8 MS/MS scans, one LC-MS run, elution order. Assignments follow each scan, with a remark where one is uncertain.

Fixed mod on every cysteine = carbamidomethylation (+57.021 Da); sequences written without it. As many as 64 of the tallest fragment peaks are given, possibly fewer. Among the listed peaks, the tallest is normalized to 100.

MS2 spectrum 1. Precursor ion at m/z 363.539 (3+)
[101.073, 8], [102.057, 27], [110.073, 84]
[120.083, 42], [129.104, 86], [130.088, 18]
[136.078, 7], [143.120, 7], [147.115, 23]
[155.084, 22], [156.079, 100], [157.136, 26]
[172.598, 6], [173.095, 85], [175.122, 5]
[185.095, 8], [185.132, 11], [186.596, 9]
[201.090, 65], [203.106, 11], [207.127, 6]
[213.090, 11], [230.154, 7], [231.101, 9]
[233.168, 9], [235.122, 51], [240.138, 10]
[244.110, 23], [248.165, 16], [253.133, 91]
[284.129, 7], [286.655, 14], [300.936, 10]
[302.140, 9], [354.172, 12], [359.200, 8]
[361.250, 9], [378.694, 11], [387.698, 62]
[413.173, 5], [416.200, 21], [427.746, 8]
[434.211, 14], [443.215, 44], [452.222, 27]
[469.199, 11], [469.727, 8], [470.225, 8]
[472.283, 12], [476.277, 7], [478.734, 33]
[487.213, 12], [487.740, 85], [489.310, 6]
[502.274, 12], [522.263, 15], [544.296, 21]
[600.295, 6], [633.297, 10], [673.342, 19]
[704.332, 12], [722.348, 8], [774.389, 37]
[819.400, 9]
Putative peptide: HPHDIQITK
Confidence: almost certain, 99%
Runners-up: n/a
Calculated mass: 1087.5774 Da | Bonds covered: 8 of 8 | From protein: Inosine-5'-monophosphate dehydrogenase (guaB, A0A1D2KFH5)
Matched peaks:
101.073: imm Q
110.073: imm H
129.104: y1-H2O
130.088: y1-NH3
147.115: y1
186.596: b3++
207.127: a2
230.154: y2-H2O
235.122: b2
244.110: b4++
248.165: y2
354.172: b3-H2O
361.250: y3
427.746: y7++
469.199: b4-H2O
472.283: y4-NH3
476.277: y8++
487.213: b4
489.310: y4
600.295: b5

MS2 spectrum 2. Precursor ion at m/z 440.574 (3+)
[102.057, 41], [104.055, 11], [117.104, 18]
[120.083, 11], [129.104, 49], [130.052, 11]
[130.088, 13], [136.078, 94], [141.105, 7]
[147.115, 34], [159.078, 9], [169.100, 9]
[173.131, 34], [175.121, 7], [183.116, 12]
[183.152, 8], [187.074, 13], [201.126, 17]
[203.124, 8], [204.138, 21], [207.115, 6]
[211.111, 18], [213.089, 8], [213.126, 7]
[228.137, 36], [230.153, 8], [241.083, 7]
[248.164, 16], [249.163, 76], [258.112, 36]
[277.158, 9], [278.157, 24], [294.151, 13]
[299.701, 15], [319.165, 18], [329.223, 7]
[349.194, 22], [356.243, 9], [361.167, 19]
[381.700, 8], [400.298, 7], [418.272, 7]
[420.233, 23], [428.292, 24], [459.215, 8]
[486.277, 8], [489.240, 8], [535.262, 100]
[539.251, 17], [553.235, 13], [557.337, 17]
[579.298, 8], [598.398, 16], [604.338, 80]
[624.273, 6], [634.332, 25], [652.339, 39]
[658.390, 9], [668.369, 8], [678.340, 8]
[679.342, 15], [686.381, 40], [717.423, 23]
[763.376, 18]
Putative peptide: KVTVEEVN[Deamidated]AAMK
Confidence: almost certain, 99%
Runners-up: n/a
Calculated mass: 1318.6803 Da | Bonds covered: 9 of 11
Matched peaks:
102.057: imm E
104.055: imm M
129.104: y1-H2O
130.088: y1-NH3
147.115: y1
258.112: int(N[Deamidated]AA)
278.157: y2
329.223: b3
349.194: y3
400.298: a4
420.233: y4
428.292: b4
459.215: int(TVEE)
535.262: y5
557.337: b5
634.332: y6
658.390: a6
668.369: b6-H2O
686.381: b6
763.376: y7

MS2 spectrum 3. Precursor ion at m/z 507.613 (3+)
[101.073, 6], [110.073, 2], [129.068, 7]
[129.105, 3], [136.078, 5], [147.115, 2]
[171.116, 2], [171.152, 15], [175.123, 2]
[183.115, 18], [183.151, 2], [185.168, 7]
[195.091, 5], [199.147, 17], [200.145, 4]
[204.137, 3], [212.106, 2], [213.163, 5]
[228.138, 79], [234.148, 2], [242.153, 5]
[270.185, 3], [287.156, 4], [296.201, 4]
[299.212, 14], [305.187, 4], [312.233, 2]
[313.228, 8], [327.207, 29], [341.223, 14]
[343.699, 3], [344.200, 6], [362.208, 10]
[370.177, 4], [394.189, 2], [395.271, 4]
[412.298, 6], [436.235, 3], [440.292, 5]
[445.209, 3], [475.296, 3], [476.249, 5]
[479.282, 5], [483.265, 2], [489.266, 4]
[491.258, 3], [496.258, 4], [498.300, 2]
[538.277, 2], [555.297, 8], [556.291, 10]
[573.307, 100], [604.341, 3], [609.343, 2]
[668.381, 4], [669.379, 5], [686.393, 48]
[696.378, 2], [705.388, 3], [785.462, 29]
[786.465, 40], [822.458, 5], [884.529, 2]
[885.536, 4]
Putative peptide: EIRDLSTTEIQSK at M+1
Confidence: highly likely, 90%
Runners-up: n/a
Calculated mass: 1518.7890 Da | Bonds covered: 6 of 12 | From protein: Large ribosomal subunit protein uL29 (rpmC, A0A1D2L5H8)
Matched peaks:
101.073: imm Q
129.105: y1-H2O
147.115: y1
234.148: y2
344.200: y3-H2O
362.208: y3
475.296: y4
496.258: b4-H2O
604.341: y5
609.343: b5-H2O
696.378: b6-H2O
705.388: y6

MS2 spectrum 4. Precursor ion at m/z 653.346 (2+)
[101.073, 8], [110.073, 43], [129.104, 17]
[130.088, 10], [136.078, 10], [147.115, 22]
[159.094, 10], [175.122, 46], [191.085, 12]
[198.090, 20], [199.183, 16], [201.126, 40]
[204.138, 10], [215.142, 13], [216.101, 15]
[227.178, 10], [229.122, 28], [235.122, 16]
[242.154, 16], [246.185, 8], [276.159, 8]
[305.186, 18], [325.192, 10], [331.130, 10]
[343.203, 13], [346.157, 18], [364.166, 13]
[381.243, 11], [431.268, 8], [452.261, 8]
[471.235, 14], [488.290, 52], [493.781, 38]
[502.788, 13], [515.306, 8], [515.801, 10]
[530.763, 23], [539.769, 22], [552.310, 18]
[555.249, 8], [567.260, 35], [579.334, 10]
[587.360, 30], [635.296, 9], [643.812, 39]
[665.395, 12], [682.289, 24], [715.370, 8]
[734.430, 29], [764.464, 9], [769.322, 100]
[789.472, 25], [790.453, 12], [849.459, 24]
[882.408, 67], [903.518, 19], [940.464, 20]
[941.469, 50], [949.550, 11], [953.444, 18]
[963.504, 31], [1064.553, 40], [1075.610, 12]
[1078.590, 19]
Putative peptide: AGITNDFVGGQVK
Confidence: highly likely, 90%
Runners-up: n/a
Calculated mass: 1304.6725 Da | Bonds covered: 9 of 12 | From protein: Triosephosphate isomerase (tpiA, A0A1D2K0X9)
Matched peaks:
101.073: a2
129.104: y1-H2O
130.088: y1-NH3
147.115: y1
242.154: b3
246.185: y2
325.192: b4-H2O
331.130: int(TND)
343.203: b4
431.268: y4
488.290: y5
555.249: b6-NH3
587.360: y6
734.430: y7
849.459: y8
963.504: y9
1064.553: y10

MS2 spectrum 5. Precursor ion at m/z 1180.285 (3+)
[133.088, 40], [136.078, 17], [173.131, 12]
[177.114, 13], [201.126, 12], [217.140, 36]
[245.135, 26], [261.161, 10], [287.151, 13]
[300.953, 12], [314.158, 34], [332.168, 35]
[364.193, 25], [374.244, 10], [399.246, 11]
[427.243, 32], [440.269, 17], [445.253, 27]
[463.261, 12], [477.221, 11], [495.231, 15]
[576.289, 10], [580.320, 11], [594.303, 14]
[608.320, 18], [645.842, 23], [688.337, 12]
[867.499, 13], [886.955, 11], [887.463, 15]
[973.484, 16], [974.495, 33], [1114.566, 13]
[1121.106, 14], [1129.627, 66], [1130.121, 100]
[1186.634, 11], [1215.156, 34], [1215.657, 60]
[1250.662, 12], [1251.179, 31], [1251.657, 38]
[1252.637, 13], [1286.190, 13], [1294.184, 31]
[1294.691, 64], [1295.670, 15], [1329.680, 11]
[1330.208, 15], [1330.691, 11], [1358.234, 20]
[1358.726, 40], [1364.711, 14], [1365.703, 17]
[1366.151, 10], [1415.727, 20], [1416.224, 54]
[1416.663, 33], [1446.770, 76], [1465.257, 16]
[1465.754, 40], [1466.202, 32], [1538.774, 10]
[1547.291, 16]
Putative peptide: MISLYVDGASAGNPGNSGIGVVILHNNQQQQLNK at M+2
Confidence: less likely, 30%
Runners-up: MISLYVDGASAGN[Deamidated]PGNSGIGVVILHNNQQQQLNK at M+1 (less likely, 15%); MISLYVDGASAGNPGN[Deamidated]SGIGVVILHNNQQQQLNK at M+1 (less likely, 15%); MISLYVDGASAGNPGNSGIGVVILHNNQQQ[Deamidated]QLNK at M+1 (less likely, 5%)
Matched peaks (best match):
136.078: imm Y
217.140: a2
245.135: b2
261.161: y2
314.158: b3-H2O
332.168: b3
364.193: int(SLY)
374.244: y3
427.243: b4-H2O
445.253: b4
463.261: int(SLYV)
580.320: a5
608.320: b5
1114.566: y9
1121.106: y21-NH3++
1129.627: y21++
1130.121: y21++ isotope
1186.634: y22++
1215.156: y23++
1215.657: y23++ isotope
1250.662: y24++
1294.184: y25++
1294.691: y25++ isotope
1329.680: y26++
1358.234: y27++
1358.726: y27++ isotope
1364.711: y11
1365.703: y11 isotope
1415.727: y28++
1416.224: y28++ isotope
1416.663: b15-NH3
1465.257: y29++
1465.754: y29++ isotope

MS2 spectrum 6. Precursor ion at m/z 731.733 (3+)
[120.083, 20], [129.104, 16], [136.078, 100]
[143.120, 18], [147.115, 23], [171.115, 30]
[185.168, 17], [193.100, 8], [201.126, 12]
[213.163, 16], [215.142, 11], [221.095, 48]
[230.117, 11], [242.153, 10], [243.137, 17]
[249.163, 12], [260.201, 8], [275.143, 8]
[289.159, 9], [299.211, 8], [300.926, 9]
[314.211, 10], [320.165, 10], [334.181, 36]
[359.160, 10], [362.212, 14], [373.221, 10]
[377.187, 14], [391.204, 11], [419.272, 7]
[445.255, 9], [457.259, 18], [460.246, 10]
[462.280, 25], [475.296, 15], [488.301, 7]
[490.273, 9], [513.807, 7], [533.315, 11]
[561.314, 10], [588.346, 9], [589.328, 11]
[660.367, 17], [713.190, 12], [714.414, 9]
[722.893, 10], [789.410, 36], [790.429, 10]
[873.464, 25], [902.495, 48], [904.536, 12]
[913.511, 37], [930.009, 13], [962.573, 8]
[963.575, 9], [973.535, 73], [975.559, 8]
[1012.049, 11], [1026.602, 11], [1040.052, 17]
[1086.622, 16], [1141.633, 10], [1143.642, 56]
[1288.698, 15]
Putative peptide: IGYLTQEVFDLPLDKSPEK at M+1
Confidence: almost certain, 99%
Runners-up: n/a
Calculated mass: 2191.1413 Da | Bonds covered: 11 of 18
Matched peaks:
120.083: imm F
129.104: y1-H2O
136.078: imm Y
143.120: a2
147.115: y1
171.115: b2
334.181: b3
359.160: int(TQE)
457.259: y8++
460.246: y4
513.807: y9++
588.346: y5
873.464: y15++
913.511: y8
930.009: y16++
1026.602: y9
1040.052: y18++
1141.633: y10
1288.698: y11

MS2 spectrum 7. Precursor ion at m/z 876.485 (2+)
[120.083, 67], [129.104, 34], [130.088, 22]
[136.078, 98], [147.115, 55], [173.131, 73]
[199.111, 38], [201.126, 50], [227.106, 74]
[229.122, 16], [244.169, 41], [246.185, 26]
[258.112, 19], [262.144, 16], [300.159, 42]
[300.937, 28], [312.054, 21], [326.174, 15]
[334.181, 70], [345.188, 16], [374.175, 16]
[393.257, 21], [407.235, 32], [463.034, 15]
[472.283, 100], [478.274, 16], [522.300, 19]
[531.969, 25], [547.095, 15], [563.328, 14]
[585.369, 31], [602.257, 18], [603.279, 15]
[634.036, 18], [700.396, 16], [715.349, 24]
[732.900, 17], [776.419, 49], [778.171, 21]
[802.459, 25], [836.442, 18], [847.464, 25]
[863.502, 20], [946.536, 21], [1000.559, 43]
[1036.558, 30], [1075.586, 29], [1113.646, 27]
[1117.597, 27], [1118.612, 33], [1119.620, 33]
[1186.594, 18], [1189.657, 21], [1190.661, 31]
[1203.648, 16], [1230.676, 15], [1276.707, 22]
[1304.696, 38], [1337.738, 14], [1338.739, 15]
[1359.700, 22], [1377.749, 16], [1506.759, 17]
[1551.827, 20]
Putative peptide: SISSTYLHDLIEFVK
Confidence: highly likely, 90%
Runners-up: n/a
Calculated mass: 1750.9142 Da | Bonds covered: 11 of 14 | From protein: Glucose-6-phosphate isomerase (pgi, A0A1D2LA04)
Matched peaks:
120.083: imm F
129.104: y1-H2O
130.088: y1-NH3
136.078: imm Y
147.115: y1
173.131: a2
201.126: b2
246.185: y2
393.257: y3
522.300: y4
732.900: y12++
776.419: y13++
863.502: y7
1000.559: y8
1113.646: y9
1276.707: y10
1359.700: b12
1377.749: y11
1506.759: b13
1551.827: y13

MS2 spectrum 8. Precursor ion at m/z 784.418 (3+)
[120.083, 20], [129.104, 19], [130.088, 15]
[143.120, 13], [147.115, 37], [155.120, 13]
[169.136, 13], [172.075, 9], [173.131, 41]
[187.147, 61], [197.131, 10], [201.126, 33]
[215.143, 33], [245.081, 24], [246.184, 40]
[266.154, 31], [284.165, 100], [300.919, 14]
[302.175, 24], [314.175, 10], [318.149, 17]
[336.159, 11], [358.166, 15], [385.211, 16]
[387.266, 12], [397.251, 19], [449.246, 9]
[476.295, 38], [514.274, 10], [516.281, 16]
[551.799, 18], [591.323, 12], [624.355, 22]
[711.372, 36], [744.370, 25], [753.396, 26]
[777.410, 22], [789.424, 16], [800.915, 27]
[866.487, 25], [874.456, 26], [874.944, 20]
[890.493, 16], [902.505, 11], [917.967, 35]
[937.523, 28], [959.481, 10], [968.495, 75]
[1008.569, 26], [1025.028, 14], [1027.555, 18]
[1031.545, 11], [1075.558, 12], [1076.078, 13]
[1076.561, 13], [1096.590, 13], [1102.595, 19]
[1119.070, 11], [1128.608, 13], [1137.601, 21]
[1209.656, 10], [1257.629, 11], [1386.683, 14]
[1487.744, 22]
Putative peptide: LSTITSFLTEETHLWDMVVK at M+1
Confidence: almost certain, 99%
Runners-up: n/a
Calculated mass: 2349.1926 Da | Bonds covered: 19 of 19
Matched peaks:
120.083: imm F
129.104: y1-H2O
130.088: y1-NH3
147.115: y1
173.131: y3++
187.147: int(TI-CO)
197.131: int(TI-H2O)
201.126: b2
215.143: int(TI)
246.184: y2
284.165: b3-H2O
302.175: b3
318.149: int(TSF-H2O)
336.159: int(TSF)
397.251: b4-H2O
449.246: int(ITSF)
476.295: y4
514.274: y8++
591.323: y5
744.370: y12++
777.410: y6
800.915: y13++
874.456: y14++
890.493: y7
917.967: y15++
959.481: y16-H2O++
968.495: y16++
1025.028: y17++
1027.555: y8
1075.558: y18++
1119.070: y19++
1128.608: y9
1257.629: y10
1386.683: y11
1487.744: y12

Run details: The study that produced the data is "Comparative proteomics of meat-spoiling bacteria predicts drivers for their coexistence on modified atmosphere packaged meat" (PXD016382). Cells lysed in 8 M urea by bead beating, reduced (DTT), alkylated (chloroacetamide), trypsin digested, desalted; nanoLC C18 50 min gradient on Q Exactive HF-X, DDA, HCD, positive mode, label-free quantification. Sample details: material: bacterial cells; medium: meat simulation medium; time: exponential growth phase. The enzyme used for digestion was trypsin. Spectra were recorded on Q Exactive HF-X using HCD fragmentation.